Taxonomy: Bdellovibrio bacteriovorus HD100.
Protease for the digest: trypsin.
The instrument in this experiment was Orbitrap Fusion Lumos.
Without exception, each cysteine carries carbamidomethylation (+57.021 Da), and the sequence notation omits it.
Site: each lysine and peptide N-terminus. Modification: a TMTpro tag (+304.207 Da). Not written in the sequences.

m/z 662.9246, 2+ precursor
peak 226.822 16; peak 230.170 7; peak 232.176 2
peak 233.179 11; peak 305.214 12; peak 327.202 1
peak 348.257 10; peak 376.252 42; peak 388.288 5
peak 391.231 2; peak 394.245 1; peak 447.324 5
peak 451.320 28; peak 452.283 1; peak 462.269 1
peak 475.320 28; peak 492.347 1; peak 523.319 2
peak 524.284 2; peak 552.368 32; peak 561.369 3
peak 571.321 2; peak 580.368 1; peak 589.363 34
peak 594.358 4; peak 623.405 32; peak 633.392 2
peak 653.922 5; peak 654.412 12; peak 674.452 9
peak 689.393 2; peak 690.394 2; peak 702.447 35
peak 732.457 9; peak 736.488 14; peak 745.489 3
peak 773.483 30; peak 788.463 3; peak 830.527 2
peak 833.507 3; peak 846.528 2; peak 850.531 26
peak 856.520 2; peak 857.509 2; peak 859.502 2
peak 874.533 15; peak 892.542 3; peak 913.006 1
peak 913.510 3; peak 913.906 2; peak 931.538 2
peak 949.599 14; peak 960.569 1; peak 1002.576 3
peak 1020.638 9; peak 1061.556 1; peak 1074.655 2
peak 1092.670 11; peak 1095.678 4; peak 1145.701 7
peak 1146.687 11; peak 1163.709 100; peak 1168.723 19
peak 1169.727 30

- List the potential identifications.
  AVNLATK, probability 99%

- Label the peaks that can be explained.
  intact tag at 305.214, int(VNL) at 327.202, a1 at 348.257, b1 at 376.252, a2 at 447.324, y1 at 451.320, b2 at 475.320, y2 at 552.368, a3 at 561.369, b3 at 589.363, y3 at 623.405, parent-H2O++ at 653.922, parent-NH3++ at 654.412, a4 at 674.452, b4 at 702.447, y4 at 736.488, a5 at 745.489, b5 at 773.483, y5-NH3 at 833.507, y5 at 850.531, b6-H2O at 856.520, b6-NH3 at 857.509, b6 at 874.533, y6 at 949.599